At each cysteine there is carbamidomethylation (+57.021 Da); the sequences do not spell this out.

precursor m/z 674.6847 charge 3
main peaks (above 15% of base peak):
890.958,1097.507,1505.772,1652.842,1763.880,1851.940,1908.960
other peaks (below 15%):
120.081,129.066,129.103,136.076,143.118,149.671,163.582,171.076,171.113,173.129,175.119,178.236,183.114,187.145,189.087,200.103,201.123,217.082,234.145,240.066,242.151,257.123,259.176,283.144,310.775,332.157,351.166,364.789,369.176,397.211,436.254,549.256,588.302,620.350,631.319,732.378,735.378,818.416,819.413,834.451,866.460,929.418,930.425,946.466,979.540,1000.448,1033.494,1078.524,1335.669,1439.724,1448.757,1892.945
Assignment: LGAQFGITRDEVDNFALR
Match probability: 99%
Other candidates: none in contention
Error: -0.4 ppm | Intensity explained: 77% | Organism: Trichoplusia ni | Precursor neutral mass: 2021.032 Da
Explained peaks:
  120.081 Imm-F
  129.066 internal GA
  143.118 a2
  171.113 b2
  175.119 y1
  200.103 internal AQ
  242.151 b3
  257.123 internal GAQ
  620.350 y5
  735.378 y6
  818.416 y14-NH3++
  834.451 y7
  890.958 y15++
  946.466 y8-NH3
  1078.524 y9
  1335.669 y11
  1448.757 y12
  1505.772 y13
  1652.842 y14
  1763.880 y15-NH3
  1851.940 y16
  1908.960 y17

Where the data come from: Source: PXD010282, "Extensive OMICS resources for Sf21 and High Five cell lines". The study's record names Spodoptera frugiperda and Trichoplusia ni. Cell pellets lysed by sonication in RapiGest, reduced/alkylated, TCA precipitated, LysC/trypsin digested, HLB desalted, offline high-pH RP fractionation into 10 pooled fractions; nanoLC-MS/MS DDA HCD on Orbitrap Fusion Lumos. Protein cleavage by trypsin. Where isotope peaks gave a fragment's charge, it was converted to its singly charged m/z.